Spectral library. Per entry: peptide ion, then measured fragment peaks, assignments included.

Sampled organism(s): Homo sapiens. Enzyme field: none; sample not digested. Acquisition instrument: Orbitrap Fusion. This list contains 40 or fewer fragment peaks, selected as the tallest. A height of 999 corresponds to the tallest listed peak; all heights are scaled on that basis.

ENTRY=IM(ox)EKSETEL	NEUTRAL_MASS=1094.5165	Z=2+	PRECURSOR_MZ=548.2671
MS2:
{"mz": 84.044, "int": 10} imm(E-H2O)
{"mz": 84.081, "int": 15} imm(K-NH3)
{"mz": 86.097, "int": 103} imm(L/I)
{"mz": 102.055, "int": 20} imm(E)
{"mz": 129.102, "int": 19}
{"mz": 132.102, "int": 34} y_1
{"mz": 173.480, "int": 11}
{"mz": 180.102, "int": 31}
{"mz": 197.129, "int": 16} b_2-CH4SO
{"mz": 243.134, "int": 20} y_2-H2O
{"mz": 261.128, "int": 17} b_2
{"mz": 734.341, "int": 12} b_6
{"mz": 817.383, "int": 24} b_7-H2O
{"mz": 835.400, "int": 59}
{"mz": 946.421, "int": 32} b_8-H2O
{"mz": 964.429, "int": 87} b_8
{"mz": 982.441, "int": 34} y_8
{"mz": 1031.528, "int": 17}
{"mz": 1077.514, "int": 21}
{"mz": 1095.526, "int": 999} precursor
//
Confidence: secure

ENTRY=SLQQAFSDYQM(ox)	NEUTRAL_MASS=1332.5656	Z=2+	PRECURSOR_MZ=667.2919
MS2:
{"mz": 101.071, "int": 131} imm(Q)
{"mz": 120.081, "int": 144} imm(F)
{"mz": 136.076, "int": 276} imm(Y)
{"mz": 166.053, "int": 354} y_1
{"mz": 173.129, "int": 188} a_2
{"mz": 173.483, "int": 120}
{"mz": 187.108, "int": 93}
{"mz": 201.124, "int": 67} b_2
{"mz": 213.087, "int": 142}
{"mz": 225.043, "int": 124}
{"mz": 239.095, "int": 156}
{"mz": 257.125, "int": 111} int(QQ)
{"mz": 276.101, "int": 133} y_2-H2O
{"mz": 277.085, "int": 191} y_2-NH3
{"mz": 285.011, "int": 102}
{"mz": 292.130, "int": 77} int(YQ)
{"mz": 294.112, "int": 149} y_2
{"mz": 299.062, "int": 127}
{"mz": 311.135, "int": 100}
{"mz": 329.182, "int": 90} b_3
{"mz": 355.070, "int": 257}
{"mz": 359.029, "int": 924}
{"mz": 429.089, "int": 999}
{"mz": 457.176, "int": 92} y_3
{"mz": 457.242, "int": 84} b_4
{"mz": 510.268, "int": 79} b_5-H2O
{"mz": 528.277, "int": 343} b_5
{"mz": 572.201, "int": 163} y_4
{"mz": 642.206, "int": 73} y_5-NH3
{"mz": 659.234, "int": 874} y_5
{"mz": 675.346, "int": 686} b_6
{"mz": 762.377, "int": 103} b_7
{"mz": 806.303, "int": 393} y_6
{"mz": 877.341, "int": 198} y_7
{"mz": 1005.395, "int": 98} y_8
{"mz": 1040.466, "int": 150} b_9
{"mz": 1168.527, "int": 267} b_10
{"mz": 1315.555, "int": 153}
{"mz": 1686.905, "int": 167}
{"mz": 1785.970, "int": 317}
//
Confidence: secure

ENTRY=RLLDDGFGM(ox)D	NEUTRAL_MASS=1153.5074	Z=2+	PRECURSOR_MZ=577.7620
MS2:
{"mz": 84.080, "int": 122}
{"mz": 86.096, "int": 223} imm(L/I)
{"mz": 120.080, "int": 227} imm(F)
{"mz": 124.039, "int": 77}
{"mz": 129.102, "int": 206}
{"mz": 136.075, "int": 116}
{"mz": 173.128, "int": 95}
{"mz": 188.038, "int": 96}
{"mz": 217.082, "int": 103} y_2-CH4SO
{"mz": 225.171, "int": 94}
{"mz": 244.093, "int": 670}
{"mz": 274.103, "int": 100} y_3-CH4SO
{"mz": 281.080, "int": 171} y_2
{"mz": 299.061, "int": 95}
{"mz": 338.102, "int": 151} y_3
{"mz": 341.144, "int": 84}
{"mz": 355.070, "int": 352}
{"mz": 379.625, "int": 78}
{"mz": 383.276, "int": 99} b_3
{"mz": 437.726, "int": 81} b_8^2
{"mz": 498.303, "int": 161} b_4
{"mz": 521.312, "int": 106}
{"mz": 533.762, "int": 80}
{"mz": 559.199, "int": 144}
{"mz": 561.311, "int": 114}
{"mz": 596.304, "int": 105} b_5-NH3
{"mz": 613.332, "int": 250} b_5
{"mz": 625.330, "int": 118}
{"mz": 670.353, "int": 508} b_6
{"mz": 738.414, "int": 147}
{"mz": 789.425, "int": 332} a_7
{"mz": 817.421, "int": 776} b_7
{"mz": 846.447, "int": 110} a_8
{"mz": 851.494, "int": 164}
{"mz": 874.440, "int": 999} b_8
{"mz": 903.459, "int": 133}
{"mz": 1021.477, "int": 701} b_9
{"mz": 1090.519, "int": 504}
{"mz": 1136.506, "int": 426}
{"mz": 1136.601, "int": 218}
//
Confidence: secure

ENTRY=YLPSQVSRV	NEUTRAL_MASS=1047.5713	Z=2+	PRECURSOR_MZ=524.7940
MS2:
{"mz": 84.081, "int": 12}
{"mz": 86.096, "int": 53} imm(L/I)
{"mz": 101.071, "int": 12} imm(Q)
{"mz": 129.102, "int": 11}
{"mz": 136.075, "int": 130} imm(Y)
{"mz": 157.097, "int": 16} int(PS-CO)
{"mz": 173.483, "int": 15}
{"mz": 185.092, "int": 14} int(PS)
{"mz": 249.160, "int": 128} a_2
{"mz": 277.155, "int": 68} b_2
{"mz": 295.140, "int": 14} int(PSQ-H2O)
{"mz": 313.151, "int": 19} int(PSQ)
{"mz": 361.219, "int": 21} y_3
{"mz": 460.287, "int": 34} y_4
{"mz": 576.311, "int": 32}
{"mz": 588.347, "int": 60} y_5
{"mz": 673.363, "int": 39}
{"mz": 675.378, "int": 139} y_6
{"mz": 754.422, "int": 11} y_7-H2O
{"mz": 772.431, "int": 999} y_7
{"mz": 931.497, "int": 20} b_8
{"mz": 1030.562, "int": 24}
{"mz": 1048.579, "int": 355} precursor
//
Confidence: secure

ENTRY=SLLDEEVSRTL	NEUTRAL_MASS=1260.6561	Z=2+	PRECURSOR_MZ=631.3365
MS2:
{"mz": 120.080, "int": 15}
{"mz": 173.128, "int": 194} a_2
{"mz": 173.484, "int": 12}
{"mz": 174.055, "int": 14}
{"mz": 199.180, "int": 12}
{"mz": 201.123, "int": 116} b_2
{"mz": 219.134, "int": 16}
{"mz": 227.114, "int": 12}
{"mz": 229.118, "int": 22} int(LD)
{"mz": 233.149, "int": 55} y_2
{"mz": 245.077, "int": 23} int(DE)
{"mz": 304.166, "int": 13}
{"mz": 314.208, "int": 16} b_3
{"mz": 374.120, "int": 21} int(DEE)
{"mz": 389.251, "int": 27} y_3
{"mz": 429.235, "int": 14} b_4
{"mz": 476.283, "int": 91} y_4
{"mz": 558.278, "int": 13} b_5
{"mz": 573.313, "int": 14}
{"mz": 575.352, "int": 92} y_5
{"mz": 686.384, "int": 12} y_6-H2O
{"mz": 687.320, "int": 18} b_6
{"mz": 704.394, "int": 98} y_6
{"mz": 786.389, "int": 31} b_7
{"mz": 815.426, "int": 21} y_7-H2O
{"mz": 833.437, "int": 124} y_7
{"mz": 834.388, "int": 19}
{"mz": 846.453, "int": 19}
{"mz": 930.451, "int": 32} y_8-H2O
{"mz": 948.463, "int": 280} y_8
{"mz": 959.541, "int": 33}
{"mz": 1011.512, "int": 19} b_9-H2O
{"mz": 1029.522, "int": 152} b_9
{"mz": 1044.564, "int": 19}
{"mz": 1061.547, "int": 253} y_9
{"mz": 1071.538, "int": 13}
{"mz": 1130.572, "int": 121} b_10
{"mz": 1185.622, "int": 12}
{"mz": 1243.653, "int": 92}
{"mz": 1261.665, "int": 999} precursor
//
Confidence: secure